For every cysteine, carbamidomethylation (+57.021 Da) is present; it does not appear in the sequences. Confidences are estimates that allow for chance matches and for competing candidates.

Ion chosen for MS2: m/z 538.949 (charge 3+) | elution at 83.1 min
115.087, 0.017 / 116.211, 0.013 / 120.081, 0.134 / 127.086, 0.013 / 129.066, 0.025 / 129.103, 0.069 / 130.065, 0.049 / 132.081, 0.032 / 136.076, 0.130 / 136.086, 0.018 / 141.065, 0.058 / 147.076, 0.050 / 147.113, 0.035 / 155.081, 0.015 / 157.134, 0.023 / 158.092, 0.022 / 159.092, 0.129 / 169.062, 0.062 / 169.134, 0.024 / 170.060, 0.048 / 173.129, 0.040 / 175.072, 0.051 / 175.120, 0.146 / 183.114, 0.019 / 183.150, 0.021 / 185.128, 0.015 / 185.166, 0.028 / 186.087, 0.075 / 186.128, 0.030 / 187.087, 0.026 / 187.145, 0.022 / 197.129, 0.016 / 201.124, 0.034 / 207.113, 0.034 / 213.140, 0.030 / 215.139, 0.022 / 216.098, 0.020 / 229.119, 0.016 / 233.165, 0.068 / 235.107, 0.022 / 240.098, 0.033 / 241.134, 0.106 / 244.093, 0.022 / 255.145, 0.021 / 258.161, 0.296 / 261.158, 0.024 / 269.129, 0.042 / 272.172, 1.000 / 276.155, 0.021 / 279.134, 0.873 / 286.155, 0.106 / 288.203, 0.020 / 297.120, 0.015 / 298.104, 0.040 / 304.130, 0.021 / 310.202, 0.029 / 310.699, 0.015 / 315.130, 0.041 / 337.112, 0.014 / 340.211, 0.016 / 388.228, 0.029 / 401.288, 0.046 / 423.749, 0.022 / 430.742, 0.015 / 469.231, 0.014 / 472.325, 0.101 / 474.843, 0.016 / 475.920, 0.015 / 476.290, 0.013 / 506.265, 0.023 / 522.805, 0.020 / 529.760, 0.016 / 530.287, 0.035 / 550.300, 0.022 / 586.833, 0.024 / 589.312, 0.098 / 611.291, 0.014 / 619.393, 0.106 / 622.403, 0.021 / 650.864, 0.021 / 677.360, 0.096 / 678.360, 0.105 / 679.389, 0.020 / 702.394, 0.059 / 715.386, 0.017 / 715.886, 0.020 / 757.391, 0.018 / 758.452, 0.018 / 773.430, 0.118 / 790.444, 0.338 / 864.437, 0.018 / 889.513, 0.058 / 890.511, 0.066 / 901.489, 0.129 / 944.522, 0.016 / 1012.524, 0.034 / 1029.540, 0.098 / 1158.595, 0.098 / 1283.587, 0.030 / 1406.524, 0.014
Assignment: ANEQQAIGFLRDPR
ID confidence: confident, 99%
Modified residues: none
Calculated monoisotopic mass: 1613.8274 Da
Intensity explained: 26%
Backbone bonds with an ion: 7 of 13
Protein: ATP-dependent helicase NAM7 (NAM7, P30771)
Protein positions: 780-793
Measured neutral mass: 1613.825 Da
Peak annotations: y2 272.172; y1 175.120; imm. F 120.081; b2 186.087; b2-17 169.062; b3 315.130; b3-17 298.104; y10(2+) 586.833; a2 158.092; y11(2+) 650.864; y2-17 255.145; y12(2+) isotope 715.886; y9(2+) 522.805; y12(2+) 715.386; y7(2+) 430.742; b3-18 297.120

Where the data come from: Sample source (organism): Saccharomyces cerevisiae. Sample details: treatment: anti-FLAG pull-down (bait Xrn1-FLAG); extract: SDS-PAGE in-gel tryptic digest. Protein digestion was performed with trypsin. Instrument: Q Exactive (fragmentation by HCD).